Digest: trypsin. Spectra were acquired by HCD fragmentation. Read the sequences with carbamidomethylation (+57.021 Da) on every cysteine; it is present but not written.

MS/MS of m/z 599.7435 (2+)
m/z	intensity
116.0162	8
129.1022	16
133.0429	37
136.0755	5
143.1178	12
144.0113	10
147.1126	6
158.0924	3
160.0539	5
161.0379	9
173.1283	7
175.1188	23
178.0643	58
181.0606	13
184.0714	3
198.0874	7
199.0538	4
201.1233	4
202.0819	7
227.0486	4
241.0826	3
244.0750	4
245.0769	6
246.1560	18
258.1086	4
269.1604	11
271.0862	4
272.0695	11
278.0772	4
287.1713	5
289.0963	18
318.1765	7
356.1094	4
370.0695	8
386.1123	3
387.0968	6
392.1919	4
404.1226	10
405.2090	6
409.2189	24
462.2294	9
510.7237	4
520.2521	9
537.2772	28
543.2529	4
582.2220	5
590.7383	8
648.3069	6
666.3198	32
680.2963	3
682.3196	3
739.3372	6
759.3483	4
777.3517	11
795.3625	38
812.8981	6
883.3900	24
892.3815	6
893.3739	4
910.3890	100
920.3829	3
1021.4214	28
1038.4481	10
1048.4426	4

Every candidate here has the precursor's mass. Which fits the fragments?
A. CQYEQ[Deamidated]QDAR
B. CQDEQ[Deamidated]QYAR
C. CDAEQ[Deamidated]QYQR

Answer: B (CQDEQ[Deamidated]QYAR).

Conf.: 0.99
Interpreted peaks:
910.3890,y7
795.3625,y6
133.0429,a1
666.3198,y5
1021.4214,y8-17
537.2772,y4
409.2189,y3
175.1188,y1
289.0963,b2
246.1560,y2
777.3517,y6-18
272.0695,b2-17
1038.4481,y8
404.1226,b3
520.2521,y4-17
590.7383,parent-18^2
245.0769,int. DE
892.3815,y7-18
387.0968,b3-17
136.0755,imm. Y
392.1919,y3-17
510.7237,y8-18^2
271.0862,b2-18
258.1086,int. Q[Deamidated]Q
386.1123,b3-18
158.0924,y1-17